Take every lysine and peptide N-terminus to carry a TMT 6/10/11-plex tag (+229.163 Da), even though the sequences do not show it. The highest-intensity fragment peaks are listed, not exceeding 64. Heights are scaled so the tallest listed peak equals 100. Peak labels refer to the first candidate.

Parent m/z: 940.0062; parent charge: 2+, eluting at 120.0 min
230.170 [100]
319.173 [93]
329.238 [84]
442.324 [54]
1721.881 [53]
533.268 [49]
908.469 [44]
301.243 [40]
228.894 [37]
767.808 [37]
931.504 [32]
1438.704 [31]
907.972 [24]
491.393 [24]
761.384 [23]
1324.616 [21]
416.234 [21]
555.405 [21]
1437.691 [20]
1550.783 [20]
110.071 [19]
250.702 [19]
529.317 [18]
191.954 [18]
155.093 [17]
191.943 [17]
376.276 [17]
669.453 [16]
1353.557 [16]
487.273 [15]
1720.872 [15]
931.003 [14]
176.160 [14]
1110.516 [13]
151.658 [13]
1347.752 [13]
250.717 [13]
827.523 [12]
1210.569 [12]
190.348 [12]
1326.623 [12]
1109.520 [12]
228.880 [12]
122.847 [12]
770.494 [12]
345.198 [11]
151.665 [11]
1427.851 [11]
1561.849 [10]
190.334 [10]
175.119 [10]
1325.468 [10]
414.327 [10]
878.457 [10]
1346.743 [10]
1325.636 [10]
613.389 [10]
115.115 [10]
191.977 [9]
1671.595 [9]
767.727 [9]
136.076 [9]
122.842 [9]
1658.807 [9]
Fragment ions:
* 175.12 = y1+
* 319.17 = y3+
* 533.27 = y5+
* 1109.52 = y11+
* 1210.57 = y12+
* 1324.62 = y13+
* 1437.69 = y14+
* 1550.78 = y15+
* 329.24 = b1+
* 442.32 = b2+
* 555.41 = b3+
* 669.45 = b4+
* 770.49 = b5+
* 827.52 = b6+
* 1346.74 = b11+
* 301.24 = a1+
* 414.33 = a2+
* 931.00 = parent-H2O++
* 931.50 = parent-NH3++
* 136.08 = immonium Y
* 230.17 = whole tag
* 1110.52 = y11+ M+1
* 1347.75 = b11+ M+1
* 1438.70 = y14+ M+1
Ranked matches:
* VILNTGLGYADVDSGR 99%
Mods: only the fixed ones | Elemental formula: C79[13C]4H136N21[15N]O27 | Theoretical neutral mass: 1878.0050 Da | Precursor mass error: -3.8 ppm | Backbone bonds with an ion: 9 of 15 | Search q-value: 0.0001

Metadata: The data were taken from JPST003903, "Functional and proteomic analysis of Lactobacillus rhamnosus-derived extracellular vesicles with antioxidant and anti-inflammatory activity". Sample organism: Lacticaseibacillus rhamnosus. The study compares the proteomes of naturally secreted extracellular vesicles (EVs) and artificially generated cell-derived vesicles (CDVs) from a water kefir isolate of Lactobacillus rhamnosus. The vesicle types were also compared in antioxidant and anti-inflammatory cell assays. Six samples were TMT 6-plex labelled and pooled into one LC-MS/MS run. Sample details: strain: BS-Pro-8 (KCTC 15876BP); material: bacterial vesicles (extracellular vesicles and cell-derived vesicles, pooled); method: TMT 6-plex, nano-LC C18, Orbitrap Exploris 480; tmt channels: extracellular vesicles and cell-derived vesicles. Digestion was done with trypsin. The data were collected using HCD fragmentation.